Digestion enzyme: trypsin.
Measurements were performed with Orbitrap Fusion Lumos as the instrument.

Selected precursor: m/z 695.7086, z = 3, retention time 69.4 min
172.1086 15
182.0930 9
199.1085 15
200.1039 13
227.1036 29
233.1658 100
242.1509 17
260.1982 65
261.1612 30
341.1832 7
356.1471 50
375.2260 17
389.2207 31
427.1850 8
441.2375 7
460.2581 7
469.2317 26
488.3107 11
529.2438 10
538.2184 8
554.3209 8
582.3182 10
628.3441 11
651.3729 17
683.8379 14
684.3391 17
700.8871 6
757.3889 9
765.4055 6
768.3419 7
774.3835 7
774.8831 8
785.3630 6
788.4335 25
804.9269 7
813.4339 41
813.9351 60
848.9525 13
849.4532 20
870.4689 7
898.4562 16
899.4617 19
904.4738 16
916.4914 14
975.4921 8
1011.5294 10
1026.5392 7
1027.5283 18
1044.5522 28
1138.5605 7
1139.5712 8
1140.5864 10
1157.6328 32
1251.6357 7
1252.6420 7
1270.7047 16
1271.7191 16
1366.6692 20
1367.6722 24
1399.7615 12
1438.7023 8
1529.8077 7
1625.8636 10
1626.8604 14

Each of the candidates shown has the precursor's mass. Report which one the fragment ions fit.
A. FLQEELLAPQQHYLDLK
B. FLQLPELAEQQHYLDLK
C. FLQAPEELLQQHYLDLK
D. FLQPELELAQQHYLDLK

C.

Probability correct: 99%
Identified fragments: {"172.1086": "int. QA-CO", "199.1085": "int. PE-CO", "200.1039": "int. QA", "227.1036": "int. PE", "233.1658": "a2", "242.1509": "int. LQ", "260.1982": "y2", "261.1612": "b2", "356.1471": "int. PEE", "375.2260": "y3", "389.2207": "b3", "427.1850": "int. APEE", "460.2581": "b4", "469.2317": "int. PEEL", "488.3107": "y4", "529.2438": "int. HYLD", "582.3182": "int. PEELL", "651.3729": "y5", "788.4335": "y6", "804.9269": "y13-NH3++", "813.4339": "y13++", "813.9351": "y13++ iso1", "848.9525": "y14++", "849.4532": "y14++ iso1", "899.4617": "y7-NH3", "904.4738": "y15-NH3++", "916.4914": "y7", "1026.5392": "y8-H2O", "1027.5283": "y8-NH3", "1044.5522": "y8", "1157.6328": "y9", "1399.7615": "y11", "1625.8636": "y13", "1626.8604": "y13 iso1"}